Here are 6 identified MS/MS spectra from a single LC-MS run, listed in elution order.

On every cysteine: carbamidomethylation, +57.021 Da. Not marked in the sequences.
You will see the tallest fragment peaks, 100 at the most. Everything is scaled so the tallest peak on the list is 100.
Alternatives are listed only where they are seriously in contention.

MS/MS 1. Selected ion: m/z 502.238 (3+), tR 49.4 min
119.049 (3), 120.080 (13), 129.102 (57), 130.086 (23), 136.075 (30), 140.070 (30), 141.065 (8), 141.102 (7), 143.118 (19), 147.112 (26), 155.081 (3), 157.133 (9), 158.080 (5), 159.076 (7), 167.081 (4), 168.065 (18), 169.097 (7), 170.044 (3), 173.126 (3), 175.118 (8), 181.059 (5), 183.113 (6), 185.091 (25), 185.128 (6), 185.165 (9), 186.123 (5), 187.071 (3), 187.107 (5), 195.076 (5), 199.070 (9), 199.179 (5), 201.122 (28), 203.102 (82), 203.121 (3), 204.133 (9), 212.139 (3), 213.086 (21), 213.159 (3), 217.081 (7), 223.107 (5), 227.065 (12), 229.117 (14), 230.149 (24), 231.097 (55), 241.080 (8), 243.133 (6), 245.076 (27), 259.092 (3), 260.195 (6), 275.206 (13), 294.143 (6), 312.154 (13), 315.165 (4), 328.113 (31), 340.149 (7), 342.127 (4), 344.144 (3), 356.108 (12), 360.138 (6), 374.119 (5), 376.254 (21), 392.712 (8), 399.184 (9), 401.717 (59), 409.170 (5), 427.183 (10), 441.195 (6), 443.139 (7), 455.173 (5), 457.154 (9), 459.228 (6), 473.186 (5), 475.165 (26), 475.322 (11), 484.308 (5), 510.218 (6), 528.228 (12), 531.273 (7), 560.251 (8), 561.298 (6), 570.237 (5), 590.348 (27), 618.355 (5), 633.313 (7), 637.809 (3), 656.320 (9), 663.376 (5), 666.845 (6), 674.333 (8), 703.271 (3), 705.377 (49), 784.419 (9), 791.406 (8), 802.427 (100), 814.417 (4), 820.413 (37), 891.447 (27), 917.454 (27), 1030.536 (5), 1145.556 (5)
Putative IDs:
1) TEEDIDPDDVTKK | 99%
Formula: C62H101N15O28; Matched intensity: 66%; From protein: DBNL (MEDL_67704, A0A8S3VMV7); Protein positions: 152-164
Interpreted peaks:
  802.427 y7
  203.102 a2
  401.717 y7++
  129.102 y1-H2O
  231.097 b2
  705.377 y6
  328.113 internal-DPD
  201.122 internal-VT
  917.454 y8
  590.348 y5
  245.076 internal-ED
  475.165 b4
  147.112 y1
  230.149 internal-TK
  130.086 y1-NH3
  376.254 y3
  213.086 b2-H2O
  229.117 internal-DI
  275.206 y2
  227.065 internal-ED-H2O
  528.228 internal-PDDVT
  356.108 internal-EED-H2O
  475.322 y4
  427.183 internal-PDDV
  784.419 y7-H2O
  457.154 b4-H2O
  656.320 internal-PDDVTK
  392.712 y7-H2O++
  241.080 internal-EE-H2O
  217.081 internal-ED-CO
  443.139 internal-DPDD
  459.228 y8++
  441.195 internal-DIDP
  360.138 b3
  183.113 internal-VT-H2O
  374.119 internal-EED
  1145.556 y10
  570.237 b5-H2O
  1030.536 y9
  473.186 internal-EDID
  342.127 b3-H2O
  173.126 internal-VT-CO
  344.144 internal-DID
  259.092 internal-EE
  212.139 internal-TK-H2O
  703.271 b6
  637.809 y11++

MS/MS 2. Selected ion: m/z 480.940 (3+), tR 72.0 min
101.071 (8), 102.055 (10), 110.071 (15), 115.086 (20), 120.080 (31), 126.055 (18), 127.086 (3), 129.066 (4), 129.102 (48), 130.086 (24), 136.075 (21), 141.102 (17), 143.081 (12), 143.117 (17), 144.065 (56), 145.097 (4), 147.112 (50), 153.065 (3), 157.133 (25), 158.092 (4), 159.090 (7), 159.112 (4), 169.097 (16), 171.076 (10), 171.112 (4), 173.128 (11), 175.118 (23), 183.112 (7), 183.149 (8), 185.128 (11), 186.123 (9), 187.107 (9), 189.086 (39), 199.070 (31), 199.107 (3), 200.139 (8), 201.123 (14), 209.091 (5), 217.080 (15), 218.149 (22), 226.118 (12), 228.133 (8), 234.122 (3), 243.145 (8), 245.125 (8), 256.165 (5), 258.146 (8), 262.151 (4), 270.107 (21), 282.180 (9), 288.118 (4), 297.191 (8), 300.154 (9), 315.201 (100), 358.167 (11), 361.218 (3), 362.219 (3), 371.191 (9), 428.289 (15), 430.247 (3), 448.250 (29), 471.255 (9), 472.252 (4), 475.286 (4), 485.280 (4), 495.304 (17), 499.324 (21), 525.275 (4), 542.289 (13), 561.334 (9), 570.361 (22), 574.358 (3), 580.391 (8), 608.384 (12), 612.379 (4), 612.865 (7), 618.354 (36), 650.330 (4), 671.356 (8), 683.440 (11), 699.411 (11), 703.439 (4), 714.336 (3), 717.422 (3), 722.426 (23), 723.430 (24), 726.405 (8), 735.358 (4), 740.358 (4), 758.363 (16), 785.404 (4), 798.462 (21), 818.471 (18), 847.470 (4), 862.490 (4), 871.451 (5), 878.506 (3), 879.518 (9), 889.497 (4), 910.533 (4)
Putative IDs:
1) DTALNKDLAALPAK | 99%
Formula: C63H109N17O21; Matched intensity: 43%
Interpreted peaks:
  315.201 y3
  147.112 y1
  129.102 y1-H2O
  189.086 a2
  199.070 b2-H2O
  130.086 y1-NH3
  570.361 y6
  218.149 y2
  270.107 b3-H2O
  798.462 y8
  499.324 y5
  758.363 b7
  217.080 b2
  428.289 y4
  201.123 y2-NH3
  683.440 y7
  358.167 internal-NKD
  282.180 internal-ALP
  471.255 internal-LNKD
  371.191 internal-DLAA
  300.154 internal-DLA
  200.139 y2-H2O
  297.191 y3-H2O
  612.865 y12++
  871.451 b8
  256.165 internal-LAA
  740.358 b7-H2O
  288.118 b3

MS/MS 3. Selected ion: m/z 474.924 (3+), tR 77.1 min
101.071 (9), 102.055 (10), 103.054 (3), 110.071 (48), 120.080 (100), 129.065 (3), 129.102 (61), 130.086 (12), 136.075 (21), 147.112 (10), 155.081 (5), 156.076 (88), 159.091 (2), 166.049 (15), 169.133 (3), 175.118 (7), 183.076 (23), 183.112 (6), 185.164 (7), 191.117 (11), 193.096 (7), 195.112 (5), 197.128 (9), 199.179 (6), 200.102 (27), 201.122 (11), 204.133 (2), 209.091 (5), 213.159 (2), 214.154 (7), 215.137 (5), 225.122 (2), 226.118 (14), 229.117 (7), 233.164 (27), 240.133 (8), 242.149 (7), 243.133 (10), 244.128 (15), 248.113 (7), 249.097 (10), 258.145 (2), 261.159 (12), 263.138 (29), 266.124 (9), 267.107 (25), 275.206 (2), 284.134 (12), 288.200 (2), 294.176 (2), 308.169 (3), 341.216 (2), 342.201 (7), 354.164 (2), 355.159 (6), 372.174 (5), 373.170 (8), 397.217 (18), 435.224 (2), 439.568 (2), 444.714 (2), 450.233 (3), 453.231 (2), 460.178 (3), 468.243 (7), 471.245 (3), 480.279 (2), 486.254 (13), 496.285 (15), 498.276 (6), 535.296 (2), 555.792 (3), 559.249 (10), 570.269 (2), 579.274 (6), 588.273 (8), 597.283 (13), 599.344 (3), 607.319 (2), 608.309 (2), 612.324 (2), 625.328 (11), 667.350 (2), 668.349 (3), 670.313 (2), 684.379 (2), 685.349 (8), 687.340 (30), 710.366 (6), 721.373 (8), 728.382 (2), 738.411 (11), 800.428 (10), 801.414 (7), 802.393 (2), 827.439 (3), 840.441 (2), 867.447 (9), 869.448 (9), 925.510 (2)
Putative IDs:
1) AQIDKELEVLQH | 99%
Formula: C62H103N17O21; Matched intensity: 38%; From protein: Large ribosomal subunit protein mL50 (MEDL_2182, A0A8S3PTT0); Protein positions: 205-216
Interpreted peaks:
  156.076 y1
  110.071 immonium H
  200.102 b2
  267.107 y2-NH3
  183.076 b2-NH3
  397.217 y3
  496.285 y4
  486.254 internal-IDKE
  284.134 y2
  625.328 y5
  738.411 y6
  102.055 immonium E
  266.124 y2-H2O
  101.071 immonium Q
  867.447 y7
  240.133 y4-NH3++
  685.349 b6
  373.170 internal-DKE
  342.201 internal-LEV
  355.159 internal-DKE-H2O
  498.276 y8++
  372.174 internal-ELE
  555.792 y9++
  471.245 internal-ELEV
  607.319 y5-H2O
  354.164 internal-ELE-H2O
  341.216 internal-VLQ

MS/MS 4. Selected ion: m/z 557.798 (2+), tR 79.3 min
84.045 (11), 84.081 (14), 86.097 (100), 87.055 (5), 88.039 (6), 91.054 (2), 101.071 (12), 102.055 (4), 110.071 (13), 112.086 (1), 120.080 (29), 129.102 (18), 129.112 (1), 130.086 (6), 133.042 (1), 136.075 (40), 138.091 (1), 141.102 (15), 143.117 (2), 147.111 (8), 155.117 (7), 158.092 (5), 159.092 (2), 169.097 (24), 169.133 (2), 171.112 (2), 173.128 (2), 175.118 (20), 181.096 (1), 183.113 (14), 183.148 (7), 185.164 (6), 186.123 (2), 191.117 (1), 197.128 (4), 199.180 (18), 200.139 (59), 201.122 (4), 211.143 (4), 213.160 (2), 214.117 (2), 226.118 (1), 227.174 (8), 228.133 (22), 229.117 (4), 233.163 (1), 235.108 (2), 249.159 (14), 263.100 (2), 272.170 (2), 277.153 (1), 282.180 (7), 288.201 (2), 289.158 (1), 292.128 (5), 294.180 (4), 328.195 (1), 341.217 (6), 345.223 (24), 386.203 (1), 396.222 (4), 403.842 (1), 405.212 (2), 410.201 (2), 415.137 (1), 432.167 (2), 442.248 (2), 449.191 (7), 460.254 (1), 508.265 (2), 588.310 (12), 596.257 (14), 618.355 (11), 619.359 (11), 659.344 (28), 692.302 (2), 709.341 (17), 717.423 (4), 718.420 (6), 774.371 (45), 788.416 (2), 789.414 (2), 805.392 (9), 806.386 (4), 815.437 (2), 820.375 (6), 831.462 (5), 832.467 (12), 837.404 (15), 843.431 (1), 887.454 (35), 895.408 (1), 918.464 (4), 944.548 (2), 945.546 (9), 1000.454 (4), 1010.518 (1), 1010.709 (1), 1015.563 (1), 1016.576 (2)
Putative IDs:
1) NLIDAGADGLR | 99%
Formula: C46H79N15O17; Matched intensity: 47%
Interpreted peaks:
  86.097 immonium L/I
  200.139 a2
  774.371 y8
  887.454 y9
  659.344 y7
  345.223 y3
  228.133 b2
  175.118 y1
  199.180 internal-LI-CO
  588.310 y6
  227.174 internal-LI
  341.217 b3
  88.039 immonium D
  87.055 a1
  158.092 y1-NH3
  229.117 internal-ID
  201.122 internal-ID-CO
  288.201 y2
  171.112 internal-GL
  143.117 internal-GL-CO
  129.112 immonium R
  328.195 y3-NH3
  112.086 immonium R-NH3
  460.254 y4

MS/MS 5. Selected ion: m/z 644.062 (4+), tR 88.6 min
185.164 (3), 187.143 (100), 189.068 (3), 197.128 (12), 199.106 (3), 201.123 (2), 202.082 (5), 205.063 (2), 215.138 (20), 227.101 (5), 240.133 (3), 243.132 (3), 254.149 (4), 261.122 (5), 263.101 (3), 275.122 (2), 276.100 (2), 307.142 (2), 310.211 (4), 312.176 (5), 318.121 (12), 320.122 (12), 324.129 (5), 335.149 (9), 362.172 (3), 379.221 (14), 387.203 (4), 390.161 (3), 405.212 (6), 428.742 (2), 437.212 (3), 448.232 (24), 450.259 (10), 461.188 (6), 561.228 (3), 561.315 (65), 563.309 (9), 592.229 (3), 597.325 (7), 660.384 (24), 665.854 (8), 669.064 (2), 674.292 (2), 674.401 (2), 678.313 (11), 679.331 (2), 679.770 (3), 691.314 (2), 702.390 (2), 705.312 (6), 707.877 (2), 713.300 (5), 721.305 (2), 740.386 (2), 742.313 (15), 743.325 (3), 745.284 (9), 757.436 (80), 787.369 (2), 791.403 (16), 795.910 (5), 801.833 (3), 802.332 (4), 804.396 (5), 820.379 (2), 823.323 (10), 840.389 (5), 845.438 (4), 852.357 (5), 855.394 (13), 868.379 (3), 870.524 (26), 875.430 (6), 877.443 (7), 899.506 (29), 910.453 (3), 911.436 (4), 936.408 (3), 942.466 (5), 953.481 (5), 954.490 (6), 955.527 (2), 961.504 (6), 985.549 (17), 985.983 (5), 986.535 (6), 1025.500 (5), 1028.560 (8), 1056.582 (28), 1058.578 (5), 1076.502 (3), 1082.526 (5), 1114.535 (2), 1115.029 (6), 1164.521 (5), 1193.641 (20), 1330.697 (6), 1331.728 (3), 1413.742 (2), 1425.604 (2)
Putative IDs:
1) TIMGSNSEYIM(ox)HHADIPVIICR | 99%
Formula: C110H177N31O34S3; Matched intensity: 62%
Interpreted peaks:
  187.143 a2
  757.436 y6
  561.315 y4
  1056.582 y9
  870.524 y7
  660.384 y5
  448.232 y3
  215.138 b2
  1193.641 y10
  985.549 y8
  379.221 y6++
  197.128 b2-H2O
  318.121 y2-NH3
  335.149 y2
  665.854 y11++
  877.443 y14++
  597.325 y10++
  461.188 internal-HHAD
  1330.697 y11
  1115.029 y19++ 13C
  202.082 internal-SN
  852.357 b15++
  1082.526 y19-CH4SO++
  324.129 internal-HAD
  795.910 y13++
  310.211 internal-IPV
  387.203 internal-IIC
  802.332 b8-H2O
  437.212 internal-HADI
  189.068 internal-MG
  275.122 internal-HH
  276.100 internal-MGS
  1114.535 y19++
  1413.742 y12-CH4SO

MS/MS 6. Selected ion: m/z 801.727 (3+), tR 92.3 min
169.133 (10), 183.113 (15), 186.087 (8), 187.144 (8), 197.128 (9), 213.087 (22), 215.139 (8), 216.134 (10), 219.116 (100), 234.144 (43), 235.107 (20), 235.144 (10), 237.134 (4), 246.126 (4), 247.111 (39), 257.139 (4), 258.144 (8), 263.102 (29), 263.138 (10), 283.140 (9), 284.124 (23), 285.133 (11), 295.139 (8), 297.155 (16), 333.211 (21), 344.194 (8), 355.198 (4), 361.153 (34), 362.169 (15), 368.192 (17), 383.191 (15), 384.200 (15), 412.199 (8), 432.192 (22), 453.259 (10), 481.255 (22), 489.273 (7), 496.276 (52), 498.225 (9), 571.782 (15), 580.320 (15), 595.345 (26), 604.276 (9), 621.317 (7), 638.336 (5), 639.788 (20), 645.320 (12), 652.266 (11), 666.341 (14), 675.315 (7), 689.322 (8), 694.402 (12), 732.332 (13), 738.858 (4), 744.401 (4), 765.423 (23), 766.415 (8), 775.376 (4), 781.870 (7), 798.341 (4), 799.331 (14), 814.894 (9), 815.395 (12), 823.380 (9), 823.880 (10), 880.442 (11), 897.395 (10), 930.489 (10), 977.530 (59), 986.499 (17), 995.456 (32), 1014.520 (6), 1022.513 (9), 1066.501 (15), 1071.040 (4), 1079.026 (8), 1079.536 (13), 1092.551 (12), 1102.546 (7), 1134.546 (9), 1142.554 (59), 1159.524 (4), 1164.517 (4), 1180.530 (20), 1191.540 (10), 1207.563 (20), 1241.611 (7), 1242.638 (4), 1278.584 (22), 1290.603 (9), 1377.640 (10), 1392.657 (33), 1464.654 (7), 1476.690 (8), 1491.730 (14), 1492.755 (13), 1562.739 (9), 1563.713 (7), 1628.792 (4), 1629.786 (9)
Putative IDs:
1) M(ox)VNAPVFHVNADDPDAVVYVSK | 99%
Formula: C107H163N27O34S; Matched intensity: 50%; From protein: oxoglutarate dehydrogenase (succinyl-transferring) (MEDL_47223, A0A8S3TLU8); Protein positions: 221-242
Interpreted peaks:
  219.116 a2
  977.530 y9
  496.276 y4
  234.144 y2
  247.111 b2
  361.153 b3
  1392.657 y13
  595.345 y5
  284.124 internal-PDA
  432.192 b4
  481.255 internal-PVFH
  333.211 y3
  1207.563 y11
  368.192 b4-CH4SO
  986.499 y18++
  297.155 b3-CH4SO
  580.320 internal-PVFHV
  384.200 internal-VFH
  383.191 internal-PDAV
  183.113 b2-CH4SO
  1491.730 y14
  1079.536 y20++ 13C
  645.320 internal-PDAVVY
  1092.551 y10
  694.402 y6
  815.395 y15++ 13C
  216.134 y2-H2O
  814.894 y15++
  283.140 internal-NAP
  344.194 internal-PVF
  1079.026 y20++
  489.273 y9++
  775.376 b7
  1628.792 y15

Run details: The analysed material came from Mytilus edulis. Experimental condition: material: digestive gland mitochondria; extract: phosphoprotein enrichment; treatment: hypoxia-reoxygenation (10 min anoxia, 15 min reoxygenation). enzyme=trypsin. The data come from Q Exactive.